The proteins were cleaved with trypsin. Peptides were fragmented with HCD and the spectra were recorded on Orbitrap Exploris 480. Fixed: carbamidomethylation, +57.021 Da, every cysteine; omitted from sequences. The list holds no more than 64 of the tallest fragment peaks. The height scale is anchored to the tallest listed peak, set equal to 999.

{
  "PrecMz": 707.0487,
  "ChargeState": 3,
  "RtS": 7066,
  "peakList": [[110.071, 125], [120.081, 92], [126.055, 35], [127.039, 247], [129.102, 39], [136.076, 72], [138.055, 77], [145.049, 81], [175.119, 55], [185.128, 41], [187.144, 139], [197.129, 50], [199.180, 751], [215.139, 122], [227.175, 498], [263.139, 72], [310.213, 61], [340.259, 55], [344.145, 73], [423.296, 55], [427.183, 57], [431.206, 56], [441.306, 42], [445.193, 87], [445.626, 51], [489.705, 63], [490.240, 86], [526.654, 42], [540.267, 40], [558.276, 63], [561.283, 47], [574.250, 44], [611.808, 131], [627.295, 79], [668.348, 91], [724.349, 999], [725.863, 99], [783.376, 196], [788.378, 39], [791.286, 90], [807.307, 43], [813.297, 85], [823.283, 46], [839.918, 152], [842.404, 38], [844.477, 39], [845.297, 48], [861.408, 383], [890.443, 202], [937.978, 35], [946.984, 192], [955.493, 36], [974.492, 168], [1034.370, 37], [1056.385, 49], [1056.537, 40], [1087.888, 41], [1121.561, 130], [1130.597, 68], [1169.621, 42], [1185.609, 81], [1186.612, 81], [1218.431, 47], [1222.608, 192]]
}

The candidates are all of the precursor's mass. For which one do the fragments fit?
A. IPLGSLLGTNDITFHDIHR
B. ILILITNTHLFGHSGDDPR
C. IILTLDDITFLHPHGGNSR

C, that is, IILTLDDITFLHPHGGNSR.

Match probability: 99%
Peak labels: immonium H (110.071), immonium F (120.081), y1 (175.119), internal-LT-CO (187.144), internal-LT-H2O (197.129), a2 (199.180), internal-LT (215.139), b2 (227.175), b3 (340.259), internal-LDD (344.145), b4-H2O (423.296), y8^2 (431.206), b4 (441.306), internal-TLDD (445.193), y5 (490.240), y10^2 (561.283), y11^2 (611.808), y6 (627.295), y12^2 (668.348), y7 (724.349), y13^2 (725.863), y14^2 (783.376), y15^2 (839.918), y8 (861.408), y16^2 (890.443), y17-H2O^2 (937.978), y17^2 (946.984), y9 (974.492), y10 (1121.561), y11 (1222.608)